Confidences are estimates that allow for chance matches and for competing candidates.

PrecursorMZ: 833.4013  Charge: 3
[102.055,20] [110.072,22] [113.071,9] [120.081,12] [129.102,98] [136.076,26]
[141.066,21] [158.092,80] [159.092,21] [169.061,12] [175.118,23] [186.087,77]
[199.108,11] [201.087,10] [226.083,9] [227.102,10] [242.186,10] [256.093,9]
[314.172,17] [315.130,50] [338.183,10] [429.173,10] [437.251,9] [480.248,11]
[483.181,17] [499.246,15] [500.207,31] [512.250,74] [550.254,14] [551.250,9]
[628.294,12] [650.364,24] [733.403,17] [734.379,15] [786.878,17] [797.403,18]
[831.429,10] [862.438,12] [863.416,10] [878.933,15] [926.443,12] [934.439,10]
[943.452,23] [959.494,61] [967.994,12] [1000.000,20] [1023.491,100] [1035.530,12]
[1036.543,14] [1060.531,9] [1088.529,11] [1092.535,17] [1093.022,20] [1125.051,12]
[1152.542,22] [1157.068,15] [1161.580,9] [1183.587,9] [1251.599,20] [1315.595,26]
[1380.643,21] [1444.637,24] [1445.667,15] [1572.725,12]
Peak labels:
1023.491,y8
158.092,a2
186.087,b2
512.250,y8 2+
959.494,y8-CH4SO
315.130,b3
500.207,b5
136.076,Imm-Y
1315.595,y10
1444.637,y11
650.364,y5
175.118,y1
943.452,y15 2+
1152.542,y9
1380.643,y11-CH4SO
1251.599,y10-CH4SO
1000.000,y16 2+
102.055,Imm-E
797.403,y6
733.403,y6-CH4SO
314.172,AIE internal
483.181,b5-NH3
1092.535,y18 2+
786.878,b14 2+
878.933,y14 2+
1157.068,y19 2+
1036.543,b10-H2O
550.254,KEYE internal
169.061,b2-NH3
1035.530,y17 2+
926.443,b9
1125.051,y19-CH4SO 2+
967.994,y16-CH4SO 2+
862.438,y7-CH4SO
480.248,y8-CH4SO 2+
199.108,EP-CO internal
429.173,b4
242.186,LK internal
338.183,y2
227.102,EP internal
201.087,AE internal
934.439,y15-H2O 2+
1183.587,b11
437.251,y3
1060.531,y18-CH4SO 2+
Peptide: NAENAIEALKEYEPEM(ox)GK(fo)VYR (85%)
Formula: C108H168N28O38S
Calculated mass: 2497.1795 Da
Error: +1.0 ppm
Share of listed intensity explained: 76%
Bonds covered: 17 of 20
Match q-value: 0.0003

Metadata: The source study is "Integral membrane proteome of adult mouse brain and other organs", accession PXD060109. Source organism: Mus musculus. The sample: genotype: wild type; material: skeletal muscle; extract: integral membrane fraction (carbonate-extracted); time: adult. Proteins were proteolysed with trypsin.